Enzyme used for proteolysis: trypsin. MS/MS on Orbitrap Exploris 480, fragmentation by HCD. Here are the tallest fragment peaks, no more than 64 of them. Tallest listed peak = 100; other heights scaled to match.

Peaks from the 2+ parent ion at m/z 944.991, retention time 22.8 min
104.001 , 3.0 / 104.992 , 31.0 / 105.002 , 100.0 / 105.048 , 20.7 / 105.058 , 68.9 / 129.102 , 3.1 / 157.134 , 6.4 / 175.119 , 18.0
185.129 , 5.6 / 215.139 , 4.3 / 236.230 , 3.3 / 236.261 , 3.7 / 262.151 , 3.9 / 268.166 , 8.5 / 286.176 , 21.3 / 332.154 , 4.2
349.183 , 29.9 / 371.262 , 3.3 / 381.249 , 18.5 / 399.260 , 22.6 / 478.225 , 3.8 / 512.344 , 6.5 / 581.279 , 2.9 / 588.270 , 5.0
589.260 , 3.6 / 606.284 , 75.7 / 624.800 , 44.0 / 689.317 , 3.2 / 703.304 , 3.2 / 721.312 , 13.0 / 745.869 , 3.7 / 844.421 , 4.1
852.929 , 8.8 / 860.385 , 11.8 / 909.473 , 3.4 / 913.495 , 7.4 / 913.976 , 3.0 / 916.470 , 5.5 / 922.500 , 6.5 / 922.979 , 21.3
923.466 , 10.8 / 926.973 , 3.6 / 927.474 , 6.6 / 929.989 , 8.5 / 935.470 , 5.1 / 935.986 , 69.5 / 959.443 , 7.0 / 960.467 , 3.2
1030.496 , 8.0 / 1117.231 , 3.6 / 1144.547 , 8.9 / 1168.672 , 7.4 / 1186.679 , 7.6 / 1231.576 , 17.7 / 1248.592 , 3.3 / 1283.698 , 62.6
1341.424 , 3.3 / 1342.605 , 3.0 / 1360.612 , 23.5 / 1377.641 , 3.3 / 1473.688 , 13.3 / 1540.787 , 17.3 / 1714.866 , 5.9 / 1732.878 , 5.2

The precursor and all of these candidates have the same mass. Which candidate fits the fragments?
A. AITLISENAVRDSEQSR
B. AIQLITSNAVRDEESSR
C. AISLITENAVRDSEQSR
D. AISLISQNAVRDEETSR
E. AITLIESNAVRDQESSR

E
Per candidate, the matched b and y ions number 18 for A, 9 for B, 12 for C, 6 for D and 23 for E.

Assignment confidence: very strong
Annotation: 175.119 y1, 262.151 y2, 349.183 y3, 478.225 y4, 606.284 y5, 721.312 y6, 581.279 y10^2+, 1248.592 y11, 624.800 y11^2+, 1377.641 y12, 689.317 y12^2+, 745.869 y13^2+, 852.929 y15^2+, 909.473 y16^2+, 185.129 b2, 286.176 b3, 399.260 b4, 512.344 b5, 913.495 b9, 1168.672 b11, 1283.698 b12, 1540.787 b14, 1714.866 b16, 332.154 y3-NH3, 588.270 y5-H2O, 589.260 y5-NH3, 703.304 y6-H2O, 860.385 y7-NH3, 1030.496 y9-NH3, 1231.576 y11-NH3, 1360.612 y12-NH3, 1473.688 y13-NH3, 844.421 y15-NH3^2+, 268.166 b3-H2O, 381.249 b4-H2O, 157.134 a2, 935.986 prec-H2O^2+, 215.139 int. IT